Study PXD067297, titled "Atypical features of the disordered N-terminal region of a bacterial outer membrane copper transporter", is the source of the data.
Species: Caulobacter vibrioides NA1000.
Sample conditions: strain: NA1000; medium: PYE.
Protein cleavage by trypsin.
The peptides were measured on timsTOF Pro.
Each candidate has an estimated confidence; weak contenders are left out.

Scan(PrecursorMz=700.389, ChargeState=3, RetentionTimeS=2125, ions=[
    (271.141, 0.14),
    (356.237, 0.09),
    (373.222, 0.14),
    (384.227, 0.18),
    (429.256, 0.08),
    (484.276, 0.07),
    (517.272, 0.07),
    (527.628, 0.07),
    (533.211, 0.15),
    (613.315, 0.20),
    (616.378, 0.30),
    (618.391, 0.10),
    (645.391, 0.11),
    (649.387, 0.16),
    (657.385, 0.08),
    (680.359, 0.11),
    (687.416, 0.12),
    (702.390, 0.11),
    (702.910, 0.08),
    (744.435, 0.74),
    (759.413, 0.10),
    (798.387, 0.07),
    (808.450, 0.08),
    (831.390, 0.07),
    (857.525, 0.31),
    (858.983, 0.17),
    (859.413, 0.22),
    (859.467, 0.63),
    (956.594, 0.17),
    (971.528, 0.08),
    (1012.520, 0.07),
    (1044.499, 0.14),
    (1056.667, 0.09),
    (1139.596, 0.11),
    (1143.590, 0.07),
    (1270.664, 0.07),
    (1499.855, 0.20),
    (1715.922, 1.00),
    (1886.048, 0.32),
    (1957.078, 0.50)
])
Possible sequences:
1. AAAGITDTTNQVVIGAPFKPK [99%]
Formula: C94H155N25O29 | Calculated mass: 2098.1423 Da | Share of listed intensity explained: 58% | Backbone bonds with an ion: 12 of 20 | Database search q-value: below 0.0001 | Cleavage: one end was not made by the enzyme
Ion assignments: 271.141 -> b4; 373.222 -> internal-PFK; 384.227 -> b5; 616.378 -> y5; 649.387 -> y12(2+); 687.416 -> y6; 744.435 -> y7; 857.525 -> y8; 956.594 -> y9; 1044.499 -> b11; 1499.855 -> y14; 1715.922 -> y16; 1886.048 -> y18; 1957.078 -> y19